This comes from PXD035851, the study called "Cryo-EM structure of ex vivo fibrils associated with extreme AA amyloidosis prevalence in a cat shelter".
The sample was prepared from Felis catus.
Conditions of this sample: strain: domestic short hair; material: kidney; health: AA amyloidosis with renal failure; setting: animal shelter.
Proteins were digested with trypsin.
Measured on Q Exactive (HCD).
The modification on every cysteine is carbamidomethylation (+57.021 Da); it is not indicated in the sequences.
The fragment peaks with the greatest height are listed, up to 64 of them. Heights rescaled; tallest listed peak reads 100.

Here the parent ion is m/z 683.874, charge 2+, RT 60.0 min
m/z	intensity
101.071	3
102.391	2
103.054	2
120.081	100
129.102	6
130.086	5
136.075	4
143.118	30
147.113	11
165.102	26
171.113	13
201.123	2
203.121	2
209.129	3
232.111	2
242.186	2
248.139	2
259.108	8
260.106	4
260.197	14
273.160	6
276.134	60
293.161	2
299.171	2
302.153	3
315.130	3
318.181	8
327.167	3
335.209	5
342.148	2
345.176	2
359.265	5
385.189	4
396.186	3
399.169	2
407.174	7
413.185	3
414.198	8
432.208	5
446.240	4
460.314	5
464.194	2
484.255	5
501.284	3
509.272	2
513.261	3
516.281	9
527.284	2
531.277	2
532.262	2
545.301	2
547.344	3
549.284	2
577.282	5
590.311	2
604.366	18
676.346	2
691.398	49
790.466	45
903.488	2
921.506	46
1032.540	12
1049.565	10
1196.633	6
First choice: GIFQMVSGSTVLK (99%)
Modifications: none
Formula: C61H103N15O18S
Theoretical neutral mass: 1365.7326 Da
Bonds covered: 11 of 12
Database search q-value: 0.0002
From protein: Complement C1q subcomponent subunit A (C1QA, A0ABI8A7P4)
Residues: 230-242
Observed mass: 1365.733 Da
Annotated peaks: Imm-Q 101.071, Imm-F 120.081, y1-H2O 129.102, y1-NH3 130.086, a2 143.118, y1 147.113, b2 171.113, internal-TV 201.123, internal-QM-CO 232.111, y2-H2O 242.186, internal-FQ-CO 248.139, internal-QM 260.106, y2 260.197, internal-FQ 276.134, b3 318.181, internal-GSTV 345.176, y3 359.265, internal-FQM 407.174, b4 446.240, y4 460.314, y10-H2O++ 516.281, y5 547.344, a5 549.284, b5 577.282, y11-NH3++ 590.311, y6 604.366, b6 676.346, y7 691.398, y8 790.466, y9 921.506, y10-NH3 1032.540, y10 1049.565, y11 1196.633